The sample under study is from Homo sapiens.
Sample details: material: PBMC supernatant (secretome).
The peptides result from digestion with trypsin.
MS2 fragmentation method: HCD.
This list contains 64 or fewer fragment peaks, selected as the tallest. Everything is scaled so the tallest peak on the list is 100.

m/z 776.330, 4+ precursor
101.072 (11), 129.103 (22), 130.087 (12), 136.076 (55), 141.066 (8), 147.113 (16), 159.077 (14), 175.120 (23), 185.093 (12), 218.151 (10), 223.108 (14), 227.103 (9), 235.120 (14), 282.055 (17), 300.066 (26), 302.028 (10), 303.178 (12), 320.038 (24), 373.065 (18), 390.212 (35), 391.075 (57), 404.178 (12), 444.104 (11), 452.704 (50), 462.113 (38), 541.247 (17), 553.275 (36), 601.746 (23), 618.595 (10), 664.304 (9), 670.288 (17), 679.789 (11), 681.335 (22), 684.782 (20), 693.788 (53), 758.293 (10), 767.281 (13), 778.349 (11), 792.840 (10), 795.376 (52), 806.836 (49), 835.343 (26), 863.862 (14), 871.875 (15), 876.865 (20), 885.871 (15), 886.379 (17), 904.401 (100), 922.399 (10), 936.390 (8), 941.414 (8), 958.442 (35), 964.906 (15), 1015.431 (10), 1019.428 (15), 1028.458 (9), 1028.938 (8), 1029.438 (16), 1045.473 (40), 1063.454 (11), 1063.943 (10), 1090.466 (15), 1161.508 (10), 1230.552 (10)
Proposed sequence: C[Carbamidomethyl]DNC[Carbamidomethyl]RRPGGEPSPEGTTGQSYNQYSQR isolated at M+1, leaning, 70%; C[Carbamidomethyl]DNC[Carbamidomethyl]RRPGGEPSPEGTTGQ[Deamidated]SYNQYSQR, doubtful, 20%
The 1 Da shift has two readings: isotope or deamidation.
Source protein: Fibronectin (FN1, P02751)
Taxon: Homo sapiens
Annotation, assuming the first: 101.072 is Imm-Q, 136.076 is Imm-Y, 141.066 is int(GT-18), 159.077 is int(GT), 175.120 is y1, 185.093 is int(PS), 227.103 is int(EP), 303.178 is y2, 390.212 is y3, 553.275 is y4, 601.746 is b10^2+, 664.304 is y5-17, 681.335 is y5, 684.782 is b12-18^2+, 693.788 is b12^2+, 778.349 is y6-17, 795.376 is y6, 806.836 is b14^2+, 835.343 is b15^2+, 876.865 is b16-18^2+, 885.871 is b16^2+, 886.379 is b16^2+ M+1, 936.390 is b17^2+, 941.414 is y7-17, 958.442 is y7, 964.906 is b18^2+, 1028.938 is b19^2+, 1029.438 is b19^2+ M+1, 1045.473 is y8, 1063.454 is b20-18^2+, 1063.943 is b20-17^2+, 1230.552 is y10